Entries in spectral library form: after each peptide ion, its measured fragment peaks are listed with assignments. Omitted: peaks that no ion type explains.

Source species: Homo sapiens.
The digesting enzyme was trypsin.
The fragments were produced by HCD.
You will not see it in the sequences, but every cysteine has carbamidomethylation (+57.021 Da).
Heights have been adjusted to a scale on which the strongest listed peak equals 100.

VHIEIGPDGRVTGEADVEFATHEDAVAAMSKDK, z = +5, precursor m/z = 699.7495
102.0562	26	Imm-E
110.0726	31	Imm-H
120.0820	48	Imm-F
129.1035	27	y1-H2O
143.1193	25	int. IG-CO
147.1140	21	y1
171.1143	25	int. IG
215.1414	22	int. IE-CO
237.1366	100	b2
243.1357	25	int. IE
245.1143	29	y2-NH3
313.1897	45	int. AVAA
350.2220	38	b3
375.6971	21	y7^2
477.2718	33	y4
479.2639	26	b4
592.3530	25	b5
608.3102	37	y5
649.3760	18	b6
679.3434	50	y6
730.8859	22	b14^2
737.3607	19	y14^2
737.8608	21	y14^2+i
750.3872	52	y7
810.8921	54	y15^2
823.9175	65	b16^2
859.0866	16	b24^3
859.4134	32	b24^3+i
866.4178	18	y16-H2O^2
873.4498	22	b17^2
875.4172	37	y16^2
882.7625	48	b25^3
900.4685	17	b9-H2O
937.9742	17	b18^2
938.4683	22	b18^2+i
968.4619	19	y28^3
Confidence: secure, 98%

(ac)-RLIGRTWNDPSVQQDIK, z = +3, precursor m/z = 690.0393
101.0706	19	Imm-Q
129.1021	36	y1-H2O
130.0861	33	y1-NH3
147.1126	86	y1
159.0913	7	Imm-W
199.1197	4	b1
228.1357	4	int. VQ
242.1873	6	y2-H2O
244.0920	10	int. QD
260.1967	97	y2
372.1507	12	int. QQD
375.2235	16	y3
412.2180	5	int. PSVQ
486.2570	6	y4-NH3
503.2813	13	y4
540.2762	4	int. PSVQQ
577.8061	98	b9^2
614.3105	5	y5-NH3
631.3423	10	y5
655.3039	30	int. PSVQQD
660.8421	4	b11-H2O^2
669.8488	12	b11^2
670.3505	16	b11^2+i
684.3625	6	prec-NH3^3
719.3817	28	b12^2
722.4354	5	b6-NH3
783.4115	22	b13^2
784.8980	5	y13-H2O^2
817.4457	6	y7
847.4415	7	b14^2
847.9383	9	b14^2+i
878.9556	5	y15^2
896.4459	6	b15-NH3^2
897.4616	6	y8-NH3
904.9549	100	b15^2
914.4932	87	y8
961.4962	13	b16^2
1137.5780	8	b9-NH3
1154.6028	25	b9
Confidence: secure, 99%

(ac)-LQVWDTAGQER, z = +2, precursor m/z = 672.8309
129.0664	25	int. AG
159.0936	4	Imm-W
175.1196	15	y1
304.1624	20	y2
355.2350	18	a3
365.2198	6	b3-H2O
383.2300	75	b3
403.1616	4	int. WDT
415.1982	6	y3-NH3
432.2213	13	y3
472.2165	3	y4-NH3
489.2431	70	y4
560.2806	34	y5
569.3109	23	b4
661.3286	55	y6
663.8246	3	prec-H2O^2
666.3250	3	b5-H2O
758.3449	11	y7-H2O
767.3745	6	b6-H2O
776.3555	94	y7
785.3856	5	b6
838.4108	4	b7-H2O
944.4253	13	y8-H2O
962.4354	100	y8
Confidence: secure, 99%